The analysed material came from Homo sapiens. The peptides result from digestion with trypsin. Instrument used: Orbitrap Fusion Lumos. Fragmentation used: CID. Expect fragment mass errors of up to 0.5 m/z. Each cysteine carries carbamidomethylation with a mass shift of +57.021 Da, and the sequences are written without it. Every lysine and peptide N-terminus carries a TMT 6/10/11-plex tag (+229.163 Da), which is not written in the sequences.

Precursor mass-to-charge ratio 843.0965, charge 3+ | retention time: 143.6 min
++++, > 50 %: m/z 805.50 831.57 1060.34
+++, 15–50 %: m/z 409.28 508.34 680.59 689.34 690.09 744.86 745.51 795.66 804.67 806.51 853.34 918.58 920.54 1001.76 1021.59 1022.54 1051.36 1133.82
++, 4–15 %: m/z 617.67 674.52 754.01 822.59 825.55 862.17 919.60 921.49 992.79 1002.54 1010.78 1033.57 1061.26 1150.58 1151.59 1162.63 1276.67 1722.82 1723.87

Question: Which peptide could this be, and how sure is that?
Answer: ALLDYLDENTETDPSLVFSR
Match confidence: near certain

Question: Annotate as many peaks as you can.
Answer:
1060.34	b17²⁺
805.50	y7 or b5
1001.76	b16-H2O²⁺
409.28	y3
1021.59	y9
804.67	b12²⁺
689.34	b10²⁺
744.86	b11-H2O²⁺
680.59	b10-H2O²⁺
508.34	y4
1051.36	b17-H2O²⁺
920.54	y8
1133.82	b18²⁺
918.58	b6
1022.54	y9 iso1
795.66	b12-H2O²⁺
1150.58	y10
1162.63	b8
1010.78	b16²⁺
921.49	y8 iso1
1033.57	b7
754.01	b11²⁺
1276.67	b9
919.60	b6 iso1
1722.82	y15 or b13
862.17	y15²⁺ or b13²⁺
1151.59	y10 iso1
674.52	y12-H2O²⁺